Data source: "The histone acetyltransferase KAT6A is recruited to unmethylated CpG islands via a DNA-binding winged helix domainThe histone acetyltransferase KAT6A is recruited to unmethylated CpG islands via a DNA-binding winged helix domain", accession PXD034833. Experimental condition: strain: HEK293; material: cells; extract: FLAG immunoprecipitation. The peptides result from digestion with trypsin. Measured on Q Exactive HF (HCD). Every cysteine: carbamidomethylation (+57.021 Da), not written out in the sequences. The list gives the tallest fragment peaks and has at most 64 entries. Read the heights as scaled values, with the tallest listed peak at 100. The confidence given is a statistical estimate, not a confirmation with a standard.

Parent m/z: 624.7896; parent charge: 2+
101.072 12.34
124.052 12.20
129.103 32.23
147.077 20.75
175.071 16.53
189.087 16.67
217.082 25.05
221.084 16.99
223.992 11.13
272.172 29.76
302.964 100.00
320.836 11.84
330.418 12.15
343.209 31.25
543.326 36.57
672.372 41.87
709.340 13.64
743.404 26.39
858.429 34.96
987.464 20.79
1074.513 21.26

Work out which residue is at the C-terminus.
Arginine (R)

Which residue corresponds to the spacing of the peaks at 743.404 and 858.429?
Peak-to-peak difference 115.025; matches aspartate (D), residue mass 115.027.

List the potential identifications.
SSSEDAESLAPR (99%)

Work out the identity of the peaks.
272.172 [y2], 343.209 [y3], 543.326 [y5], 672.372 [y6], 743.404 [y7], 858.429 [y8], 1074.513 [y10], 175.071 [b2], 147.077 [a2], 189.087 [int(SE-CO)], 217.082 [int(SE)]

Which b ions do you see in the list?
b2.

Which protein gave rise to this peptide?
La-related protein 7 (LARP7, Q4G0J3), residues 298 to 309.